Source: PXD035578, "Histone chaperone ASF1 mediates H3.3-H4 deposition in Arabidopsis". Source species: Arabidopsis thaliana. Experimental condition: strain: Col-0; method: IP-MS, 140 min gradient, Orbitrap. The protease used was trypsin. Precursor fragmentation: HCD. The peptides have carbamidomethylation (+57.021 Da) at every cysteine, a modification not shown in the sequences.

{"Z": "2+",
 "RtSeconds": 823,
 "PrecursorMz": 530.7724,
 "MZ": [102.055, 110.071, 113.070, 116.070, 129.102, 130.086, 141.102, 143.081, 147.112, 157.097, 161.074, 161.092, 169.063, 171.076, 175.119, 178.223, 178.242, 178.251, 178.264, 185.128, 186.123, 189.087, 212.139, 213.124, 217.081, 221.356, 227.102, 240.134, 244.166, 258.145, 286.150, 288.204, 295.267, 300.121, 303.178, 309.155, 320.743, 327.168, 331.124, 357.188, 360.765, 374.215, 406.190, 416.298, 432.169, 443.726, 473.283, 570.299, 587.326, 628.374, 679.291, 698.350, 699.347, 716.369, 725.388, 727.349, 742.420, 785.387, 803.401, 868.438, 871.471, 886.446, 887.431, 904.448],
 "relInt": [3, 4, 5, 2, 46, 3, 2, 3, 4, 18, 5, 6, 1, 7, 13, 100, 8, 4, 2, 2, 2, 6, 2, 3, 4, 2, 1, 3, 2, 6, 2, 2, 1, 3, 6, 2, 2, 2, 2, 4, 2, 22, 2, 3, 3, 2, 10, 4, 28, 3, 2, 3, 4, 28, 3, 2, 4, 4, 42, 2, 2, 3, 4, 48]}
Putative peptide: GVTSENVAQR
Assignment confidence: secure, 99%
Molecular formula: C42H73N15O17; Monoisotopic mass: 1059.5309 Da; Precursor mass error: -0.6 ppm; Bond coverage: 8 of 9; Source protein: 3-ketoacyl-CoA thiolase 2, peroxisomal (PED1, Q56WD9); Organism: Arabidopsis thaliana; Measured neutral mass: 1059.530 Da
Matched peaks: 904.45 is y8, 129.10 is a2, 803.40 is y7, 587.33 is y5, 716.37 is y6, 374.22 is y3, 157.10 is b2, 175.12 is y1, 473.28 is y4, 171.08 is internal-TS-H2O, 161.09 is internal-TS-CO, 189.09 is internal-TS, 258.15 is b3, 303.18 is y2, 785.39 is y7-H2O, 699.35 is y6-NH3, 357.19 is y3-NH3, 570.30 is y5-NH3, 217.08 is internal-SE, 886.45 is y8-H2O, 240.13 is b3-H2O, 102.06 is imm. E, 327.17 is b4-H2O, 331.12 is internal-SEN, 286.15 is y2-NH3, 443.73 is y8-H2O^2